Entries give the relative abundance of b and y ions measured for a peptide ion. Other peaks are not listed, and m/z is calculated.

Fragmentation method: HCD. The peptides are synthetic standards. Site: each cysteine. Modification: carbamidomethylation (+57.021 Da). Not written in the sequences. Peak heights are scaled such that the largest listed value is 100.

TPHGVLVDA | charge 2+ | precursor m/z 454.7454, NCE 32
205.082  100 y2+
605.341  83 b6+
492.257  35 b5+
704.409  20 b7+
336.167  11 b3+
393.188  11 b4+
819.436  9 b8+
303.174  4 b6++
304.150  3 y3+
199.108  2 b2+
352.708  2 b7++
410.222  2 b8++
516.303  2 y5+
573.324  1 y6+

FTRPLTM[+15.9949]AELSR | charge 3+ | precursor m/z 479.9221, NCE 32
575.315  100 y5+
375.235  58 y3+
504.278  53 y4+
175.119  52 y1+
645.845  43 y11++
615.361  30 b5+
716.409  28 b6+
262.151  20 y2+
595.322  20 y10++
405.224  13 b3+
722.350  13 y6+
863.444  8 b7+
249.123  7 b2+
358.708  7 b6++
432.226  6 b7++
823.398  4 y7+
412.203  3 y7++
467.744  3 b8++
502.277  3 b4+
517.271  3 y9++
934.482  3 b8+
203.116  2 b3++
308.184  2 b5++
361.679  2 y6++
532.266  2 b9++
1063.524  2 b9+

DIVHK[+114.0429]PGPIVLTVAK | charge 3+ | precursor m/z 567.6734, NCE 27
630.419  100 y6+
736.951  63 y13++
531.350  43 y5+
420.781  40 y8++
536.301  40 b9++
840.555  34 y8+
861.458  34 b7+
229.118  30 b2+
994.630  26 y10+
497.818  25 y10++
687.417  24 y12++
743.503  24 y7+
418.266  18 y4+
707.383  18 b5+
642.377  17 b11++
585.835  15 b10++
479.759  13 b8++
897.577  13 y9+
618.887  12 y11++
147.113  11 y1+
431.233  11 b7++
465.246  11 b4+
218.150  10 y2+
317.218  7 y3+
354.195  6 b5++
402.722  6 b6++
742.435  5 b13++
315.713  4 y6++
328.187  4 b3+
692.901  4 b12++
804.436  4 b6+

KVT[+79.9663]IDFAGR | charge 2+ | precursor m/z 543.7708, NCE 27
678.357  100 y6+
565.273  98 y5+
228.171  78 b2+
450.246  65 y4+
859.371  31 y7+
958.439  21 y8+
409.185  19 b3+
637.296  17 b5+
303.178  15 y3+
175.119  10 y1+
522.269  8 b4+
784.364  6 b6+
232.140  4 y2+

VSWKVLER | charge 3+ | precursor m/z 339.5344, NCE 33
644.409  100 y5+
516.314  98 y4+
175.119  54 y1+
417.246  41 y3+
304.162  10 y2+
501.282  5 b4+
322.708  4 y5++
187.108  3 b2+
415.748  2 y6++
459.264  2 y7++